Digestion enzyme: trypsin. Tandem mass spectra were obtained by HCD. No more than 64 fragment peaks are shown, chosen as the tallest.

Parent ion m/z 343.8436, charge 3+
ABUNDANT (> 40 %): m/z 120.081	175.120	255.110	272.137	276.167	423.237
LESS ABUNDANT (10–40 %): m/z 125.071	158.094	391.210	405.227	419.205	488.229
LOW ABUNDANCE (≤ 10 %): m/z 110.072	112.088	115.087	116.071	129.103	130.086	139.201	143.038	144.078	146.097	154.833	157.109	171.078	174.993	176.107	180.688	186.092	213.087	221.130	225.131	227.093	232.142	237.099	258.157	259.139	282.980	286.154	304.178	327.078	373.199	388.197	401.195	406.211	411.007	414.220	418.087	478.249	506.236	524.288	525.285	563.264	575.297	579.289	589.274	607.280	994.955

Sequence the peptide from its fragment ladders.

The 3+ precursor ion, m/z 343.8436, has neutral mass 1028.509 Da.

y ladder from the C-terminus, baseline water + proton = 19.018:
y1 175.120: +156.102 = R
y2 276.167: +101.047 = T
y3 423.237: +147.070 = F
y4 524.288: +101.051 = T
From the last y ion to the whole peptide (MH+): 505.23 = residues left unassigned

b series, read from the N-terminus, starting from a proton (1.007):
b2 272.137: +271.130 = a gap that fits D + R (order open)
b3 419.205: +147.068 = F
b4 506.236: +87.031 = S
b5 607.280: +101.044 = T
Going from the last b ion to the whole peptide (MH+ minus water): 404.23 = residues left unassigned

So far the sequence reads (271.130 Da)FSTFTR, with masses in place of the unread parts.

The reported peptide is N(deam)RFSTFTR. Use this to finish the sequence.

The gap of 271.130 is N(deam)R, calculated 271.128.
Calculated mass 1028.504 Da; observed 1028.509 Da.

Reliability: very strong
Explained peaks:
  112.088 imm R-NH3
  120.081 imm F
  157.109 y1-H2O
  158.094 y1-NH3
  175.120 y1
  255.110 b2-NH3
  258.157 y2-H2O
  259.139 y2-NH3
  272.137 b2
  276.167 y2
  304.178 int(RF)
  391.210 a3
  401.195 b3-H2O
  405.227 y3-H2O
  406.211 y3-NH3
  419.205 b3
  423.237 y3
  488.229 b4-H2O
  506.236 b4
  524.288 y4
  579.289 a5
  589.274 b5-H2O
  607.280 b5